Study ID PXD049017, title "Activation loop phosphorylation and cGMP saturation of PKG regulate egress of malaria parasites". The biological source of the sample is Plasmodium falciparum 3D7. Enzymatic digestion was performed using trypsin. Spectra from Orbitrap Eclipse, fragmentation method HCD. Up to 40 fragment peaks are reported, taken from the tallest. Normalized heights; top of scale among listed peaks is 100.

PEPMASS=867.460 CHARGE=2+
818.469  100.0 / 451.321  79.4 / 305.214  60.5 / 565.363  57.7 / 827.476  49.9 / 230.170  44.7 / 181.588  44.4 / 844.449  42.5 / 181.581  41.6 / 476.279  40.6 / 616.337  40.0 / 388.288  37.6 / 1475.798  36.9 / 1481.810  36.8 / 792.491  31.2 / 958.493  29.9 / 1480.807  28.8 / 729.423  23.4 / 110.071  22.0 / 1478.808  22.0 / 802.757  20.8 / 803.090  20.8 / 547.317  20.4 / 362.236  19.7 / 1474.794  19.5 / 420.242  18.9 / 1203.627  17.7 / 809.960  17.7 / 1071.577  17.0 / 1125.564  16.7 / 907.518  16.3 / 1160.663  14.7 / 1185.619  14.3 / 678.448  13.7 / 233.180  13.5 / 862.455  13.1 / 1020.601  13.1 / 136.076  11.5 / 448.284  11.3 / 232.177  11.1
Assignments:
m/z 451.321: y1 +K[TMTpro]
m/z 565.363: y2 +N
m/z 678.448: y3 +I
m/z 792.491: y4 +N
m/z 907.518: y5 +D
m/z 1020.601: y6 +I
m/z 362.236: b1 +[TMTpro]-G
m/z 476.279: b2 +N
m/z 547.317: b3 +A
m/z 1160.663: y8-H3PO4
m/z 616.337: b4-H3PO4
m/z 729.423: b5-H3PO4
m/z 844.449: b6-H3PO4
m/z 958.493: b7-H3PO4
m/z 1071.577: b8-H3PO4
m/z 1185.619: b9-H3PO4
m/z 448.284: a2
m/z 818.469: parent-H3PO4^2
m/z 305.214: intact tag
Sequences that fit:
1) [TMTpro]-GNAS[Phospho]IDNINK[TMTpro] - 99%
PTMs: a TMTpro tag on the N-terminus, phosphorylation on S4 and a TMTpro tag on K10; Calculated mass: 1732.9006 Da; Share of listed intensity explained: 54%; Bonds covered: 9 of 9; Protein match: Uncharacterized protein (PF3D7_1207000, Q8I5X5); Taxon: Plasmodium falciparum; Observed mass: 1732.905 Da; Order taken from the database: none